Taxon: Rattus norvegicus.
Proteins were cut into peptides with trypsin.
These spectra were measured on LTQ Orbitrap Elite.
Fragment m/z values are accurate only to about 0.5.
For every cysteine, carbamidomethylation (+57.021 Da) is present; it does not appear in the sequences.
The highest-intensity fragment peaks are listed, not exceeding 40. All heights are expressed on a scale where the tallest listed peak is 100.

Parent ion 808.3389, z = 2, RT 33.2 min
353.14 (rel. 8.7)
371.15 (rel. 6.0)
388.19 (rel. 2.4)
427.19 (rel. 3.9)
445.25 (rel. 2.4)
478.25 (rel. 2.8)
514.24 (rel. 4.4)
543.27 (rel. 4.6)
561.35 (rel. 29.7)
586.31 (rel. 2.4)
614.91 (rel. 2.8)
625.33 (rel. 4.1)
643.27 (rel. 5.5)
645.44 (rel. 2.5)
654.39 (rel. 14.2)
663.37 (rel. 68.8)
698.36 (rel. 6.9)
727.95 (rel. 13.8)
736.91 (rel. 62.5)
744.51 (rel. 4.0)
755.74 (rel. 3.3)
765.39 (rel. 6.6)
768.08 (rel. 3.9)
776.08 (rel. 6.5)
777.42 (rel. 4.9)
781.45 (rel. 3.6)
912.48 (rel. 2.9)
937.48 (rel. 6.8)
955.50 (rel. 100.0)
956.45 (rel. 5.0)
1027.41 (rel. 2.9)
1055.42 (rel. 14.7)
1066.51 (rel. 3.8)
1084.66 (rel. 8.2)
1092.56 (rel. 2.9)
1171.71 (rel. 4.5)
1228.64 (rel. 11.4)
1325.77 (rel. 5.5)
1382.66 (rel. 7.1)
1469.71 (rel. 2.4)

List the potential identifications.
(fo)-DFPGSEPCHPTESK
How sure: probable
Could also be: none close

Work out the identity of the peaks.
388.19 = b3, 427.19 = b4-H2O, 445.25 = b4, 478.25 = y8++, 514.24 = b5-H2O, 561.35 = y5, 586.31 = y10++, 614.91 = y11++, 643.27 = b6-H2O, 654.39 = y12-H2O++, 663.37 = y12++, 698.36 = y6, 727.95 = y13-H2O++, 736.91 = y13++, 937.48 = y8-H2O, 955.50 = y8, 956.45 = y8 iso1, 1027.41 = a9, 1055.42 = b9, 1066.51 = y9-H2O, 1084.66 = y9, 1171.71 = y10, 1228.64 = y11, 1325.77 = y12, 1382.66 = b12, 1469.71 = b13

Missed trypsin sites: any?
None present.